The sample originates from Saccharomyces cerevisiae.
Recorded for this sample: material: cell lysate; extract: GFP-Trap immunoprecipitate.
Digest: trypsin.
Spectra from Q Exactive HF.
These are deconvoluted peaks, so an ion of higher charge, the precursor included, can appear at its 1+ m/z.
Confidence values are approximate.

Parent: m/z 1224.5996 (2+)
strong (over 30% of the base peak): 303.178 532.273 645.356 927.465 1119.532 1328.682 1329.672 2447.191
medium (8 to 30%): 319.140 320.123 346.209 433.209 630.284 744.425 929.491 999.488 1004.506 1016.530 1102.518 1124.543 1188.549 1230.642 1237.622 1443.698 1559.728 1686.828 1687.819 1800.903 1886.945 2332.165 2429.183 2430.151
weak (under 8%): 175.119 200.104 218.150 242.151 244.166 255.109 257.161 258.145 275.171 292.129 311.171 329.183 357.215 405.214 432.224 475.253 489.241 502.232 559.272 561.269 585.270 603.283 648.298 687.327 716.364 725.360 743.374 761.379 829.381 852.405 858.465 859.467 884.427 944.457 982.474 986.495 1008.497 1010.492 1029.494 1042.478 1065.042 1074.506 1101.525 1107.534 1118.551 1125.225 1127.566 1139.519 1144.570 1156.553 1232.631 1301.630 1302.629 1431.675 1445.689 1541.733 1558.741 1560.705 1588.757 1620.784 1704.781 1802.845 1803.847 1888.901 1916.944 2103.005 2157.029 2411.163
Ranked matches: {"N[+0.9840]GFIQSLKDDPSQ[+0.9840]SANVLGEAQK": "high, 95%"}
Modifications: deamidation on N1 and deamidation on Q13; Molecular formula: C104H166N28O40; Calculated mass: 2447.1816 Da; Neutral mass: 2447.185 Da
Interpreted peaks: y2 +QK = 275.171 | y3 +A = 346.209 | y4 +E = 475.253 | y5 +G = 532.273 | y6 +L = 645.356 | y7 +V = 744.425 | y8 +N = 858.465 | y9 +A = 929.491 | y10 +S = 1016.530 | y12 +SQ[+0.9840] = 1232.631 | y13 +P = 1329.672 | y15 +DD = 1559.728 | y16 +K = 1687.819 | y17 +L = 1800.903 | y18^2 +S = 944.457 | y19^2 +Q = 1008.497 | y20^2 +I = 1065.042 | b3 +N[+0.9840]GF = 320.123 | b4 +I = 433.209 | b5 +Q = 561.269 | b6 +S = 648.298 | b7 +L = 761.379 | b9 +KD = 1004.506 | b10 +D = 1119.532 | b16 = 1704.781 | b17 +V = 1803.847 | b18 +L = 1916.944 | b20 +GE = 2103.005 | y2-H2O = 257.161 | y2-NH3 = 258.145 | y3-NH3 = 329.183 | y11-H2O = 1127.566 | y15-H2O = 1541.733 | y19-H2O^2 = 999.488 | b6-H2O = 630.284 | b7-H2O = 743.374 | b9-H2O = 986.495 | b10-H2O = 1101.525 | b10-NH3 = 1102.518 | b21-NH3 = 2157.029 | a3 = 292.129 | a4 = 405.214 | int AQ = 200.104 | int IQ = 242.151 | int LKD = 357.215 | y8 M+1 = 859.467